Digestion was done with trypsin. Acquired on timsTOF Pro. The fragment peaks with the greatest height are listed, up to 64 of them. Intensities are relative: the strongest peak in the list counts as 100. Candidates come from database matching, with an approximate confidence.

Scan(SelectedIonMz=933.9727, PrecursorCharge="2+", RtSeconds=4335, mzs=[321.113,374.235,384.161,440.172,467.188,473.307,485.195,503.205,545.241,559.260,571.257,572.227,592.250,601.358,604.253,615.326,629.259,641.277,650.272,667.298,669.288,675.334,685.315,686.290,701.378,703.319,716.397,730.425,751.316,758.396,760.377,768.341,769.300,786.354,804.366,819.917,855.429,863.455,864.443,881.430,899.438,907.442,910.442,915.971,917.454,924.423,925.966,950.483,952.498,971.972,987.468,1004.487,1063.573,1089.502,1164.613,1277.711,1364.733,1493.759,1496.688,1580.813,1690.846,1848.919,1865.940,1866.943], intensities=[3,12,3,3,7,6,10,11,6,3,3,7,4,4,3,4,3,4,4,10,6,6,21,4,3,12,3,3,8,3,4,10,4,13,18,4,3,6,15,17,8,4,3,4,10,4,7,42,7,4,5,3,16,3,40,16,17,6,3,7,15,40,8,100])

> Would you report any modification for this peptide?
No.

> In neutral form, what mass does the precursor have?
With 1.00728 as the proton mass, (m/z − 1.00728) × 2 = 1865.931 Da.

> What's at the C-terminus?
Lysine (K).

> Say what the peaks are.
374.235 = y3+, 473.307 = y4+, 601.358 = y5+, 716.397 = y6+, 863.455 = y7+, 950.483 = y8+, 1063.573 = y9+, 1164.613 = y10+, 1277.711 = y11+, 1364.733 = y12+, 1493.759 = y13+, 1580.813 = y14+, 503.205 = b5+, 703.319 = b7+, 804.366 = b8+, 917.454 = b9+, 1004.487 = b10+, 1690.846 = y15-H2O+, 485.195 = b5-H2O+, 572.227 = b6-H2O+, 685.315 = b7-H2O+, 686.290 = b7-NH3+, 786.354 = b8-H2O+, 899.438 = b9-H2O+, 987.468 = b10-NH3+

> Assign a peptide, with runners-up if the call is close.
* TGQSESITISFDQVLNK, 0.99

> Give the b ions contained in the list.
b5, b7, b8, b9 and b10.

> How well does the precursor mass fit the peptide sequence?
The calculated m/z comes out at 933.9758, for an error of -3.3 ppm.

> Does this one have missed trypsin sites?
Missed sites: 0.

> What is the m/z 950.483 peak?
The ion at m/z 950.483 is y8+, corresponding to the last 8 residues (SFDQVLNK), charge 1+.